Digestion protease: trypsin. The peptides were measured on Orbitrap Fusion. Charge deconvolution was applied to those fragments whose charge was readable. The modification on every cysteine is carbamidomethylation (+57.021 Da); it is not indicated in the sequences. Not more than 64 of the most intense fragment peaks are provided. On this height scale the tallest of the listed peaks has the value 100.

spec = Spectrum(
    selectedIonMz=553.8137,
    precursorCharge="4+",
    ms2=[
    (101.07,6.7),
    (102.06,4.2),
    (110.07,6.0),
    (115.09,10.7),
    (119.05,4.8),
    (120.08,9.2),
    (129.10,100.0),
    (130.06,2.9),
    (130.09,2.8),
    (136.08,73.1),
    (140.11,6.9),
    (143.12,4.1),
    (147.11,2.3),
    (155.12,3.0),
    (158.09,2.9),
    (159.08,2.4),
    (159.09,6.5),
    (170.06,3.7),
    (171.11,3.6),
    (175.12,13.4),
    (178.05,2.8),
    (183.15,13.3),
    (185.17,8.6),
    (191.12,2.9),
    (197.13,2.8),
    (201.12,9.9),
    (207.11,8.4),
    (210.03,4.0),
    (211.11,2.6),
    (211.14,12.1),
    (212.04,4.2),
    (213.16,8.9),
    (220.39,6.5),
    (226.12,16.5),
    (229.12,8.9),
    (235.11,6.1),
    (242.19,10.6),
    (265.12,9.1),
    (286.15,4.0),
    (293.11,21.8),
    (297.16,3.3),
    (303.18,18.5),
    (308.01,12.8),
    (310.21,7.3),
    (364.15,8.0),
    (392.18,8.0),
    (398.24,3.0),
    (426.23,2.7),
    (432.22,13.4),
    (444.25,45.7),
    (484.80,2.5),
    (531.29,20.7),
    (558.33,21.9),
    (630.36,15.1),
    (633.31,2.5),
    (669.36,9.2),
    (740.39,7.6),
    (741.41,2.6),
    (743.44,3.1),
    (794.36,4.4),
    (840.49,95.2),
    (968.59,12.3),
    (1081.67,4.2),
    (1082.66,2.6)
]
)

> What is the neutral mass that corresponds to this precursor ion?
Take the m/z, subtract 1.00728, multiply what remains by 4, and you get 2211.226 Da.

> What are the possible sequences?
KVTDPQAYEVLKPIVVEQR
ID confidence: 99%

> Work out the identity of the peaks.
101.07 (imm(Q)), 102.06 (imm(E)), 136.08 (imm(Y)), 158.09 (y1-NH3+), 175.12 (y1+), 185.17 (internal VL-CO), 201.12 (internal VT), 207.11 (internal AY-CO), 211.11 (internal EV-H2O), 211.14 (b2-NH3+), 213.16 (internal VL), 226.12 (internal PQ), 229.12 (internal EV), 235.11 (internal AY), 242.19 (internal LK), 265.12 (internal YE-CO), 286.15 (y2-NH3+), 293.11 (internal YE), 297.16 (internal PQA), 303.18 (y2+), 310.21 (internal PIV), 364.15 (internal AYE), 392.18 (internal YEV), 426.23 (b4-H2O+), 432.22 (y3+), 444.25 (b4+), 484.80 (y8++), 531.29 (y4+), 630.36 (y5+), 669.36 (b6+), 740.39 (b7+), 743.44 (y6+), 840.49 (y7+), 968.59 (y8+), 1081.67 (y9+)

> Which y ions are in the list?
y1, y2, y3, y4, y5, y6, y7, y8 and y9.